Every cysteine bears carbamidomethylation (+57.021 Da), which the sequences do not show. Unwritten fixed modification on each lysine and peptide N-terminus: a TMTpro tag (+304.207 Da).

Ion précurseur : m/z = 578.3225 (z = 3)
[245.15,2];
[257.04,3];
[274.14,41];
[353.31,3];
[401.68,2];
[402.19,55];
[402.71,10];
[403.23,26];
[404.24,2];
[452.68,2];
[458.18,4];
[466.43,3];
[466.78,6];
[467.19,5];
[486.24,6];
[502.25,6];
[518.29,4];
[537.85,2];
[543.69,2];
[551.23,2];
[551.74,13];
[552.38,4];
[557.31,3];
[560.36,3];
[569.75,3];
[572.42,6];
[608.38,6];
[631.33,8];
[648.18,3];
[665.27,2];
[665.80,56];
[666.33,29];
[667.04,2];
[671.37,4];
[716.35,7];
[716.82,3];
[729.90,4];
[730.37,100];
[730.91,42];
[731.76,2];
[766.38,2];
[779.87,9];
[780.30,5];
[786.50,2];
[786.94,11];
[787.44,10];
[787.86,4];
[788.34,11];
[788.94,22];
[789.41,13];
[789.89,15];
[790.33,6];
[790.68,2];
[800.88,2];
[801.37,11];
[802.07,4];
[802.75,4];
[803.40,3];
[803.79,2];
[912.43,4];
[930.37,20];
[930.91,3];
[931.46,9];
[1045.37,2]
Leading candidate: RAGVDEAVLDEVR
Estimated confidence: 0.99
Formula: C67[13C]7H126N20[15N]2O25 | Bonds covered: 8 of 12 | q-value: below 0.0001 | Taxon: Streptomyces formicae | Precursor neutral mass: 1731.946 Da
Peak identities:
[245.15,2] = unknown;
[257.04,3] = unknown;
[274.14,41] = y2;
[353.31,3] = unknown;
[401.68,2] = unknown;
[402.19,55] = b5^2;
[402.71,10] = unknown;
[403.23,26] = y3;
[404.24,2] = y3 iso1;
[452.68,2] = unknown;
[458.18,4] = unknown;
[466.43,3] = unknown;
[466.78,6] = b6^2;
[467.19,5] = unknown;
[486.24,6] = unknown;
[502.25,6] = b7^2;
[518.29,4] = y4;
[537.85,2] = unknown;
[543.69,2] = unknown;
[551.23,2] = unknown;
[551.74,13] = b8^2;
[552.38,4] = unknown;
[557.31,3] = unknown;
[560.36,3] = unknown;
[569.75,3] = unknown;
[572.42,6] = unknown;
[608.38,6] = b9^2;
[631.33,8] = y5;
[648.18,3] = unknown;
[665.27,2] = unknown;
[665.80,56] = b10^2;
[666.33,29] = unknown;
[667.04,2] = unknown;
[671.37,4] = b4-NH3;
[716.35,7] = unknown;
[716.82,3] = unknown;
[729.90,4] = unknown;
[730.37,100] = y6 or b11^2;
[730.91,42] = unknown;
[731.76,2] = unknown;
[766.38,2] = unknown;
[779.87,9] = b12^2;
[780.30,5] = unknown;
[786.50,2] = unknown;
[786.94,11] = unknown;
[787.44,10] = unknown;
[787.86,4] = unknown;
[788.34,11] = unknown;
[788.94,22] = unknown;
[789.41,13] = unknown;
[789.89,15] = unknown;
[790.33,6] = unknown;
[790.68,2] = unknown;
[800.88,2] = unknown;
[801.37,11] = y7;
[802.07,4] = unknown;
[802.75,4] = unknown;
[803.40,3] = b5;
[803.79,2] = unknown;
[912.43,4] = y8-H2O;
[930.37,20] = y8;
[930.91,3] = unknown;
[931.46,9] = unknown;
[1045.37,2] = unknown

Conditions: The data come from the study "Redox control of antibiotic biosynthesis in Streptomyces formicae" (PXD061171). Organism of origin: Streptomyces formicae. The digestion used trypsin. Fragmentation by CID; spectra measured on Orbitrap Eclipse. The fragment scans are low resolution (about ±0.5 m/z).